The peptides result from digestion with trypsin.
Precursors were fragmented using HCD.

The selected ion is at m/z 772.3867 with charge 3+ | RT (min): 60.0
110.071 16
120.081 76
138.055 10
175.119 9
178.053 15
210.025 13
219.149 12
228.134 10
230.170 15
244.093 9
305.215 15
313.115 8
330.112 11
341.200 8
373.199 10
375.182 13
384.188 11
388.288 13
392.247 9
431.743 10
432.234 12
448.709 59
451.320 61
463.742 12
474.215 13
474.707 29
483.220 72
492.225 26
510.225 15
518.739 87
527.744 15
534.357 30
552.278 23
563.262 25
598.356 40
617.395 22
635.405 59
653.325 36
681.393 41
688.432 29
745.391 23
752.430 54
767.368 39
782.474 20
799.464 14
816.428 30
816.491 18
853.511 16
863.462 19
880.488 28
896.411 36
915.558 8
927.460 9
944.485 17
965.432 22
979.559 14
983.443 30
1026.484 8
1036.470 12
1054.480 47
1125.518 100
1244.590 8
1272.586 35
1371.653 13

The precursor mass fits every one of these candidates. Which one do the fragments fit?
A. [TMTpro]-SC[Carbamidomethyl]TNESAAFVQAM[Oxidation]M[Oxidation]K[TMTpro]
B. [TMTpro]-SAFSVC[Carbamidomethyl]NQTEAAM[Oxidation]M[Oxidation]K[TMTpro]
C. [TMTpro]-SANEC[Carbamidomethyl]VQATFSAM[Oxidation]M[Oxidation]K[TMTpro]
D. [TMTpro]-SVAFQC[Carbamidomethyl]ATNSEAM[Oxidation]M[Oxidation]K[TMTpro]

The peptide is [TMTpro]-SC[Carbamidomethyl]TNESAAFVQAM[Oxidation]M[Oxidation]K[TMTpro] (A). Per candidate, the matched b and y ions number 16 for A, 6 for B, 6 for C and 6 for D.

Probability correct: 99%
Ions assigned: 451.32 = y1 | 598.36 = y2 | 745.39 = y3 | 373.20 = y3++ | 816.43 = y4 | 944.49 = y5 | 392.25 = b1 | 552.28 = b2 | 653.33 = b3 | 767.37 = b4 | 896.41 = b5 | 983.44 = b6 | 1054.48 = b7 | 1125.52 = b8 | 1272.59 = b9 | 1371.65 = b10 | 534.36 = y2-CH4SO | 681.39 = y3-CH4SO | 341.20 = y3-CH4SO++ | 752.43 = y4-CH4SO | 880.49 = y5-CH4SO | 927.46 = y5-NH3 | 979.56 = y6-CH4SO | 965.43 = b6-H2O | 1036.47 = b7-H2O | 1026.48 = a7 | 1244.59 = a9 | 228.13 = VQ internal | 244.09 = NE internal | 120.08 = imm. F | 305.22 = cleaved tag